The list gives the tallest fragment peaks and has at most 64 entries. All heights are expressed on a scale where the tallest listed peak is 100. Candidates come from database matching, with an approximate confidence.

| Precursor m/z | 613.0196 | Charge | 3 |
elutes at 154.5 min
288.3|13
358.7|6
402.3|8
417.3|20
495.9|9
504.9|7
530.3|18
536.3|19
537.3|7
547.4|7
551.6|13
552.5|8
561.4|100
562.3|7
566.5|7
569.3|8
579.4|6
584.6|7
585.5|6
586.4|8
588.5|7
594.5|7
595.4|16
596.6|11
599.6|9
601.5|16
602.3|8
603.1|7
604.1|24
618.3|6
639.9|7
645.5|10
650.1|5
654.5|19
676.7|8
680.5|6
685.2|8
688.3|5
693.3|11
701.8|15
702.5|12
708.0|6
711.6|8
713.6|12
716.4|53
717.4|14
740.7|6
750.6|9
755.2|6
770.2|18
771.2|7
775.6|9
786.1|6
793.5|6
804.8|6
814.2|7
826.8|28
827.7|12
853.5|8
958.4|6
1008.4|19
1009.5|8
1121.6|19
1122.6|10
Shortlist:
1. LPPDIGSLTNLVSLELR (prob. 99%)
Precursor error: +0.7 ppm; Matched intensity: 50%; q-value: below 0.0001; Source protein: Protein lap4 (CGI_10025025, K1QIL3); Protein positions: 144-160
Assignments: [(288.3, "y2"), (417.3, "y3"), (530.3, "y4"), (716.4, "y6"), (358.7, "y6^2"), (579.4, "y10^2"), (708.0, "y13^2"), (814.2, "y15^2"), (536.3, "b5"), (680.5, "b7"), (793.5, "b8"), (1008.4, "b10"), (504.9, "b10^2"), (1121.6, "b11"), (561.4, "b11^2"), (654.5, "b13^2"), (775.6, "b15^2"), (495.9, "b10-18^2"), (645.5, "b13-18^2"), (537.3, "b5 iso1"), (717.4, "y6 iso1"), (1009.5, "b10 iso1"), (1122.6, "b11 iso1")]

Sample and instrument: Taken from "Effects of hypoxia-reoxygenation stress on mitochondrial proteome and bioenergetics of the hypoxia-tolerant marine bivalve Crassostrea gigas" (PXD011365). The biological material was derived from Magallana gigas. The proteins were cleaved with trypsin. Fragmentation by CID. MS2 resolution: low (0.5 m/z tolerance).